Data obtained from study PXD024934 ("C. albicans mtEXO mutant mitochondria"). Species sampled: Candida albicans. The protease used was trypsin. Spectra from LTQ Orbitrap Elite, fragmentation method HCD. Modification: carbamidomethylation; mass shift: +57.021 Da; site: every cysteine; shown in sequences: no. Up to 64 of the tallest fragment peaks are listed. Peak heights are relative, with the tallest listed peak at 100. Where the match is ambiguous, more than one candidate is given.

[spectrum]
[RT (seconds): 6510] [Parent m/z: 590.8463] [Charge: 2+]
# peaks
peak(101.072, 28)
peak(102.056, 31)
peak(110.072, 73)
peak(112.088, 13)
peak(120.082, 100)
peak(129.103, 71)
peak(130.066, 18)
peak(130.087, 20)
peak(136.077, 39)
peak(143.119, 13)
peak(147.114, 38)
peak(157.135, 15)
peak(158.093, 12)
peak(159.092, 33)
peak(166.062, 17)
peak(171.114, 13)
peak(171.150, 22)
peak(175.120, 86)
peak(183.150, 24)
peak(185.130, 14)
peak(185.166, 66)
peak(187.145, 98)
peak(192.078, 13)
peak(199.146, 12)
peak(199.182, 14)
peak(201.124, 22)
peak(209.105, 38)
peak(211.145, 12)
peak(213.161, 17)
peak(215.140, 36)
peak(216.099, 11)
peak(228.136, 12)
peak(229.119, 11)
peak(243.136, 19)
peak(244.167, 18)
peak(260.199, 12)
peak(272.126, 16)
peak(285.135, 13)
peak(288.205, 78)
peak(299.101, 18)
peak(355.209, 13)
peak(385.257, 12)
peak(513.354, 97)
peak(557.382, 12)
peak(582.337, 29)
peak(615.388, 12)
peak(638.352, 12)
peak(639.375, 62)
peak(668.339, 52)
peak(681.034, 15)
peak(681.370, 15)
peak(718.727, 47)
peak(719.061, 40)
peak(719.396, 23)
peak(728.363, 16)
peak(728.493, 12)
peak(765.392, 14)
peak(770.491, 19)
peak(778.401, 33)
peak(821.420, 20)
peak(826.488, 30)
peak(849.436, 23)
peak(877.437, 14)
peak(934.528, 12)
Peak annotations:
y1 +R	175.12
y2 +L	288.21
y3 +P	385.26
y4 +K	513.35
y7 +PTD	826.49
b3 +PTR	355.21
b6 +PTD	668.34
y1-NH3	158.09
a2	171.11
precursor-NH3++	582.34
immonium R-NH3	112.09
Possible peptides:
1) PTRPTDKPLR, probability 0.99
Elemental formula: C51H89N17O15
Theoretical neutral mass: 1179.6724 Da
Error: +4.8 ppm
Explained intensity: 24%
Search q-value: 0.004
Protein: Elongation factor 1-alpha 1 (TEF1, P0CY35)
Species: Candida albicans
Measured neutral mass: 1179.678 Da
Termini: one end was not made by the enzyme